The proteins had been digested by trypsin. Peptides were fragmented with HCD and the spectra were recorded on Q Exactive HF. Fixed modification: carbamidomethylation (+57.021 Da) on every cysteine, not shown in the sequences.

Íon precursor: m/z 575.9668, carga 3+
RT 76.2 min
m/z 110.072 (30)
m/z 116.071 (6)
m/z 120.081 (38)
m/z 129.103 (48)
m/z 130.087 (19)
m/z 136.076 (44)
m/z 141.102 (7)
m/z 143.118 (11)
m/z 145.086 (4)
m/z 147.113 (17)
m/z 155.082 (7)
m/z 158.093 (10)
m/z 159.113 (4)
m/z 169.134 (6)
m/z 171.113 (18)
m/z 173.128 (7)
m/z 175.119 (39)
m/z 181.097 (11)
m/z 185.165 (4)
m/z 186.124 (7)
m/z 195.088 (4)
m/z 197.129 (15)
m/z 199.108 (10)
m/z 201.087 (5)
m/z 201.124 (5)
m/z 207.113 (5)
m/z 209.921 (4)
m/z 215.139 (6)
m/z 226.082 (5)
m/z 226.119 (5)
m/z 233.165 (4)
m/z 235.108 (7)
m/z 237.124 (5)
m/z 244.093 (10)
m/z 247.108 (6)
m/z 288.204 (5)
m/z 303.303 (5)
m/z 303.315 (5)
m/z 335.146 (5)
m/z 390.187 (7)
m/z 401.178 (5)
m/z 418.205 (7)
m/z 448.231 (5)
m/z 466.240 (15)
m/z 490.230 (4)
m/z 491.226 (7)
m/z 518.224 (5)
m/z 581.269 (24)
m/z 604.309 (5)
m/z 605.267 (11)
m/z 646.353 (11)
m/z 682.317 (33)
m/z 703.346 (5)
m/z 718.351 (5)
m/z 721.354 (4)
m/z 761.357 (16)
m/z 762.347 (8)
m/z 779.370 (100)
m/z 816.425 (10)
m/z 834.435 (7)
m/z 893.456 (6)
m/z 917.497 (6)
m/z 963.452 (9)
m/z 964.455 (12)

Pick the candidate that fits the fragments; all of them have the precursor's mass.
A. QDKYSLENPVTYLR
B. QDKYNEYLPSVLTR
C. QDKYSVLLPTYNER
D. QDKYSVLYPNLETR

The answer is C.

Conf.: 99%
Annotated peaks: {"136.076": "immonium Y", "158.093": "y1-NH3", "171.113": "internal-PT-CO", "175.119": "y1", "181.097": "internal-PT-H2O", "199.108": "internal-PT", "226.082": "b2-H2O", "244.093": "b2", "390.187": "y6^2", "401.178": "y3-NH3", "418.205": "y3", "518.224": "b4-NH3", "581.269": "y4", "682.317": "y5", "703.346": "b6-H2O", "721.354": "b6", "761.357": "y6-H2O", "762.347": "y6-NH3", "779.370": "y6", "816.425": "b7-H2O", "834.435": "b7"}